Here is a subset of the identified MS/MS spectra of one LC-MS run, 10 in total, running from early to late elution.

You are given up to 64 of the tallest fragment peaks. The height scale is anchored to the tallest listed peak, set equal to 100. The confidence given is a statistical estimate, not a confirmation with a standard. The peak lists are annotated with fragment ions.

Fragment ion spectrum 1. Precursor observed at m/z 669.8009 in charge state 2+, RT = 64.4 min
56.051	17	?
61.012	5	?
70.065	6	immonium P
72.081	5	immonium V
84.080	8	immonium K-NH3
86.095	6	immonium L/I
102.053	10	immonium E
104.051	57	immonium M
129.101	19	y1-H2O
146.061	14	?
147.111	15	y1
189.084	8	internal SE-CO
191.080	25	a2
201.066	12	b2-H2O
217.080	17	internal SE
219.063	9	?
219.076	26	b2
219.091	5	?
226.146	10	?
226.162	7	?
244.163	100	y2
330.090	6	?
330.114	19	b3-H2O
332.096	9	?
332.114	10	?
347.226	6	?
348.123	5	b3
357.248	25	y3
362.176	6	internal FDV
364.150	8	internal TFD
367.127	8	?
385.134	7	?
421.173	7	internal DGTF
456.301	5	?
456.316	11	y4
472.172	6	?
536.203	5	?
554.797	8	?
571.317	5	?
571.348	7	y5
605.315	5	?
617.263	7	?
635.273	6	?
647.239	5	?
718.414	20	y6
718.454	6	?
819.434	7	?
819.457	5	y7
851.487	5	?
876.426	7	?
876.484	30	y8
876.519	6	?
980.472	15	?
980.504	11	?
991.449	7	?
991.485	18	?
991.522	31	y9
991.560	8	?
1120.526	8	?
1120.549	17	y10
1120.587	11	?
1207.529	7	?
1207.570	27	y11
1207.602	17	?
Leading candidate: MSEDGTFDVLPK
P(correct): 99%

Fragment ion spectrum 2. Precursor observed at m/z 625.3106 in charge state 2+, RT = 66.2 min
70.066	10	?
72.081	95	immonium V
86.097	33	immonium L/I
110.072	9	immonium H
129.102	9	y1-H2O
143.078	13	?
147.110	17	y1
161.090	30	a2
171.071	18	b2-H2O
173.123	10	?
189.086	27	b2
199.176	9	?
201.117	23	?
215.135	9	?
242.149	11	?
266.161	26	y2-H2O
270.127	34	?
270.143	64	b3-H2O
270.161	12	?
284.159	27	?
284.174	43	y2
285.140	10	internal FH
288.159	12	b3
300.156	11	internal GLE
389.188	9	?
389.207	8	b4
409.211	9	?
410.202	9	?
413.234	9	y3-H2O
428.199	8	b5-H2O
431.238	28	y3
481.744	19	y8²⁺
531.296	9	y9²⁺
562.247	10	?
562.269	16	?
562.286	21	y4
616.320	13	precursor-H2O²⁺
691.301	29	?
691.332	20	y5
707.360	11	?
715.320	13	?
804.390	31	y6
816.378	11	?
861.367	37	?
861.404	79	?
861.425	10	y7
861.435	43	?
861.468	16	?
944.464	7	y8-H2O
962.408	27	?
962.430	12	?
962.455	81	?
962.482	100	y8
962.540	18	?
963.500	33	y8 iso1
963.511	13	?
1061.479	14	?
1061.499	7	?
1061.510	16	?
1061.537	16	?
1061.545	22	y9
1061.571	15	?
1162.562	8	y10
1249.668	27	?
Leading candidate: STVTGLEMFHK
P(correct): 99%

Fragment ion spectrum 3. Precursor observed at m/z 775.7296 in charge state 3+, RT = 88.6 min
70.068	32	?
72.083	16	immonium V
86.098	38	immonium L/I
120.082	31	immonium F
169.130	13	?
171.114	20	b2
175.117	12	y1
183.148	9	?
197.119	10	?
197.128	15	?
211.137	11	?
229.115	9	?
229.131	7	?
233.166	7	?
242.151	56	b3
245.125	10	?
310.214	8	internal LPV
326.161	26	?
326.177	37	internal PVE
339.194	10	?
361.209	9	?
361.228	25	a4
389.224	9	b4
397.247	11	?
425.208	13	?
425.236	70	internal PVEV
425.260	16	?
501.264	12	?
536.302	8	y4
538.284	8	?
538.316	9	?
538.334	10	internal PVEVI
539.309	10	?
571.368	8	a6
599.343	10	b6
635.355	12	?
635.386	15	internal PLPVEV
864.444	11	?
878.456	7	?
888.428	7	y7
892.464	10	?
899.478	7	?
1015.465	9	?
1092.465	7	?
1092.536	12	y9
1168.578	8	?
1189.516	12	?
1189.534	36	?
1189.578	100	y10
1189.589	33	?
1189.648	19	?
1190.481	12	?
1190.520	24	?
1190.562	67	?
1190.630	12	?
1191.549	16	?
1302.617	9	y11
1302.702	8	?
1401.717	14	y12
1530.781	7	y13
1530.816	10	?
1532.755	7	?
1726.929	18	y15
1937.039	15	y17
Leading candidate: LGAFPLPVEVIPFGSQHVFDR
P(correct): 99%

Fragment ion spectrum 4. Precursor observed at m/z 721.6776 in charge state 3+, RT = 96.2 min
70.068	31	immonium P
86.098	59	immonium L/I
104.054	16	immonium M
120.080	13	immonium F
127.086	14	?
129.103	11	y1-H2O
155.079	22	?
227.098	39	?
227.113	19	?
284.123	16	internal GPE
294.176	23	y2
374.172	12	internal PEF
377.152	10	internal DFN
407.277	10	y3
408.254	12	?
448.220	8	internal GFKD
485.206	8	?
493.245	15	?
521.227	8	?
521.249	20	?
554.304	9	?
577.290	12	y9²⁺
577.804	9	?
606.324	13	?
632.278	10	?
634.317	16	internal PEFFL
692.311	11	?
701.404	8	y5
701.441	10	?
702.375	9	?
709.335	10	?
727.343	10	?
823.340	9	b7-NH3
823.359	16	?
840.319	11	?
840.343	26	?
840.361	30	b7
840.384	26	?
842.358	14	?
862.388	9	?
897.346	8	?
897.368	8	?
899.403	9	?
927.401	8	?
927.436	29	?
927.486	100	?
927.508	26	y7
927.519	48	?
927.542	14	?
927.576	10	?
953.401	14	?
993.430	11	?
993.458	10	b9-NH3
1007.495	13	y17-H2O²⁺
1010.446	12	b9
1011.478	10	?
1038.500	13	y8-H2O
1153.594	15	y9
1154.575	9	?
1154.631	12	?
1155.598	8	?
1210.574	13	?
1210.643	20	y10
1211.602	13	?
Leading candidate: MGFKDFNIGPEPEFFLFK
P(correct): 90%

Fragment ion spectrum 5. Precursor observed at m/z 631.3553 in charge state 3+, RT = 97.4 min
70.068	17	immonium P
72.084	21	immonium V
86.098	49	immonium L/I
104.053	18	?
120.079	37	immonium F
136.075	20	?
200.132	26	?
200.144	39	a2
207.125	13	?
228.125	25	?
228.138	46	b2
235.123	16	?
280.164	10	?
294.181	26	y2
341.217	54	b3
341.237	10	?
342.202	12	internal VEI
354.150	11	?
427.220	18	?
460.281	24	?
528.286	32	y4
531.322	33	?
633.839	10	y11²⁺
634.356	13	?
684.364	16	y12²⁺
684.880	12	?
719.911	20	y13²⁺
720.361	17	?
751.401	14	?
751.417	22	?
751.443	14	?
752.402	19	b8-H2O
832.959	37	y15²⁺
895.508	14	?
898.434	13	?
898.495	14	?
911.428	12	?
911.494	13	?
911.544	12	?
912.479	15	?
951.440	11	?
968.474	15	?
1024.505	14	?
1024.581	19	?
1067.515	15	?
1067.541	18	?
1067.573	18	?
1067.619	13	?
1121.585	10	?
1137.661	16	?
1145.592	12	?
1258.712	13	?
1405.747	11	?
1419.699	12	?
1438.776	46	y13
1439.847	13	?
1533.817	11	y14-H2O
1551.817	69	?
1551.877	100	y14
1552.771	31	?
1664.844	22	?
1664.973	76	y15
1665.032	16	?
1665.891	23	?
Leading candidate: NLILATGSRPVEIPHFK
P(correct): 90%

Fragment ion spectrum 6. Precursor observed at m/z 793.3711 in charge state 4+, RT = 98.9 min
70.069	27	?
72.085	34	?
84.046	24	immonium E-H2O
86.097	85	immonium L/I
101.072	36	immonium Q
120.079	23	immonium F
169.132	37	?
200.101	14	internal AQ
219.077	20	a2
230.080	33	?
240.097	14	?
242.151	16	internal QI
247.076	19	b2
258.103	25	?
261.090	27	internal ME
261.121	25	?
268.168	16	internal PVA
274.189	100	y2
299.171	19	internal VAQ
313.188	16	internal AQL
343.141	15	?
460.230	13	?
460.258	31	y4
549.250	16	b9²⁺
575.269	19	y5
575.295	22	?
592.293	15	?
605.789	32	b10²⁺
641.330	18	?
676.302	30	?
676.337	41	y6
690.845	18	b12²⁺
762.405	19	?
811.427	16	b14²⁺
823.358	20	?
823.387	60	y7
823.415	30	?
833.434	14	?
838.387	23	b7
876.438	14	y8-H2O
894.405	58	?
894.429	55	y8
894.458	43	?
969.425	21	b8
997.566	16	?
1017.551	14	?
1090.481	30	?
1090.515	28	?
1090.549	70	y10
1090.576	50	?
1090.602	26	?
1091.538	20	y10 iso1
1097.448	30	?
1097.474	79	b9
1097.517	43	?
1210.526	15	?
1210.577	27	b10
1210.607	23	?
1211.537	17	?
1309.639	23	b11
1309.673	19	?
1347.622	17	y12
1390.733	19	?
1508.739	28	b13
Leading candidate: DMVQNHIMQIVAQLAMEQPVAFTDADVR
P(correct): 99%

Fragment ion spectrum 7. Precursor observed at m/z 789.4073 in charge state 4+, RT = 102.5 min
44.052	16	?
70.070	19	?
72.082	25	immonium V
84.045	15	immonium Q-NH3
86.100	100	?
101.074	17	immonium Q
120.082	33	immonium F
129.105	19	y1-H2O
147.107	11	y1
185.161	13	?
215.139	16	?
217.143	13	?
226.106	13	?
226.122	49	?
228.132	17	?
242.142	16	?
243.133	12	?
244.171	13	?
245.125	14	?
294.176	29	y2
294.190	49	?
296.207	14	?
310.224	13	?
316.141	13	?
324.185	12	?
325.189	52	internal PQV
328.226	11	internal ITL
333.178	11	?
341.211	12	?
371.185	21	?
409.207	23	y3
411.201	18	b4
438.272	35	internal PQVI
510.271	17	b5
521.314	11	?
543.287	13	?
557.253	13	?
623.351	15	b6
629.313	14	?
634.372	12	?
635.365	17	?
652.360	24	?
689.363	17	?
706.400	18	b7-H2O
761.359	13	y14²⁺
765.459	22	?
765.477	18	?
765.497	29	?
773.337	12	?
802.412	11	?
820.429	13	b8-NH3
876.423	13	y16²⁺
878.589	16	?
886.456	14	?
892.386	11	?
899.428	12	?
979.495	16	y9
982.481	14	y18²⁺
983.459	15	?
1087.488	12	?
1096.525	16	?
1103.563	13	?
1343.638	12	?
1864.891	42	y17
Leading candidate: ANPQVITLLLQVLDDGRLTDGQGNTIDFK
P(correct): 90%

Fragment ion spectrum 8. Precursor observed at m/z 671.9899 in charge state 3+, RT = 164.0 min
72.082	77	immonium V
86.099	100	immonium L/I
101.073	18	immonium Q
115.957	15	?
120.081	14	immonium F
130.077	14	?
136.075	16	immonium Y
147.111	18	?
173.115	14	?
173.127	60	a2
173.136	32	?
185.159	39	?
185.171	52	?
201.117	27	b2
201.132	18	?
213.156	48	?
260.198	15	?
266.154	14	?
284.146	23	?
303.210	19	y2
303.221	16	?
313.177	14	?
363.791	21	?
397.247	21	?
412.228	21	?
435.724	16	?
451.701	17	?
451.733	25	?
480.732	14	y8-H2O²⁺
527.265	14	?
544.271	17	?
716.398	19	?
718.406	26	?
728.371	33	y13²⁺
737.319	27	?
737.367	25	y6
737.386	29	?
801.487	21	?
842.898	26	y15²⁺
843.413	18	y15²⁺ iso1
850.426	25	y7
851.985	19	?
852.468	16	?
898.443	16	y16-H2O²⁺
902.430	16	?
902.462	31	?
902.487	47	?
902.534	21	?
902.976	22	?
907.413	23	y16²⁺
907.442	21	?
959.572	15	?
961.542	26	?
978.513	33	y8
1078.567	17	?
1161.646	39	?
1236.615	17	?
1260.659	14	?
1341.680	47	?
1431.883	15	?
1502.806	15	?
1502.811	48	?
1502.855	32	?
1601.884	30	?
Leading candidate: TVENDGYSAVQLGFDDKR
P(correct): 90%
Likely interfering peptide: LVTTVAGNVTVDKTTANALK (3+), giving y1 147.111, b2 213.156, y2 260.198, y7 718.406, y11 1161.646, y15 1502.806, y16 1601.884

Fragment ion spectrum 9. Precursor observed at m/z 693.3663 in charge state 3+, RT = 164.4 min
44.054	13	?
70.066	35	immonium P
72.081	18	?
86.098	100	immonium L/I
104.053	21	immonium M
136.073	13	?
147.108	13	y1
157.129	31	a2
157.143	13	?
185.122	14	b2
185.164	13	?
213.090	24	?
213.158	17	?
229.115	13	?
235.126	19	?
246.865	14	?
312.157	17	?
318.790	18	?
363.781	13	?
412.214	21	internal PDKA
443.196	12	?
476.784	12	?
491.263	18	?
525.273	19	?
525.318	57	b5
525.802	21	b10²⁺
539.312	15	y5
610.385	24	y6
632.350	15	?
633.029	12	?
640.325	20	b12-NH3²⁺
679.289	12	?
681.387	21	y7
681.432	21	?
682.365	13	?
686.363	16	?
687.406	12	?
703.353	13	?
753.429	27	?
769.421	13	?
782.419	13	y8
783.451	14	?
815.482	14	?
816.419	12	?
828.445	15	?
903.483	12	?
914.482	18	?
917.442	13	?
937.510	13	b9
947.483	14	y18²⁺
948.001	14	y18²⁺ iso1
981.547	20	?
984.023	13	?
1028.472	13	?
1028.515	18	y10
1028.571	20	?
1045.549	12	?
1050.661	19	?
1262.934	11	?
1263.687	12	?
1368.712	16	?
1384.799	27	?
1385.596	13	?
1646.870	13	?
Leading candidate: ALPDKAIDLIDMTAAHLAAK
P(correct): 90%

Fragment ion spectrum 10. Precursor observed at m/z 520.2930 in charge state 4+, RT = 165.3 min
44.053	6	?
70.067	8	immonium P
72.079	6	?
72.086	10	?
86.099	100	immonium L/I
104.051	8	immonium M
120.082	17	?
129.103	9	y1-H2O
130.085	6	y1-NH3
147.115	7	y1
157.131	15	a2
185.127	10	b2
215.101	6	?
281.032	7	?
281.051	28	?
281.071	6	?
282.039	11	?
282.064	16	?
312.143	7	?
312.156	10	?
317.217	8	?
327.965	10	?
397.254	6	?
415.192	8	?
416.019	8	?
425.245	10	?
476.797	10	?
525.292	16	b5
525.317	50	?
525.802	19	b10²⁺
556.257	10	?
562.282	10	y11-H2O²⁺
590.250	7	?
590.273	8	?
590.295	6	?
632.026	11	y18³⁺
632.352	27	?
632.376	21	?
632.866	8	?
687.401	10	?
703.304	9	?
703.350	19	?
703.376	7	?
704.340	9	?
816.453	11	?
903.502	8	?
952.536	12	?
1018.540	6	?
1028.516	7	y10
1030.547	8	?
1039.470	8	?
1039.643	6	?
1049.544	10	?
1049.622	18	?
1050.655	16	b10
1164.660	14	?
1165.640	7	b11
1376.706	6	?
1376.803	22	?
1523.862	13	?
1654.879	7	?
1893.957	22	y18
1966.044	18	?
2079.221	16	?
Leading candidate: ALPDKAIDLIDMTAAHLAAK
P(correct): 90%
Likely interfering peptide: IPDVMFIVDPHKEQIAVK (4+), giving y3 317.217, y6 687.401, b6 703.350, y13 1523.862, y14 1654.879, y17 1966.044

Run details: The study characterizes membrane vesicles shed by Lactobacillus species and compares the protein content of purified vesicles with that of the producing cell pellets. Vesicles and pellets were harvested at 60 h from anaerobic MRS cultures in biological triplicate and analysed by shotgun proteomics. Sample conditions: organism: Lactobacillus reuteri; strain: ATCC 23272; material: cell pellet; time: 60 h growth; medium: MRS broth, anaerobic. The digestion used trypsin. MS instrument: TripleTOF 5600.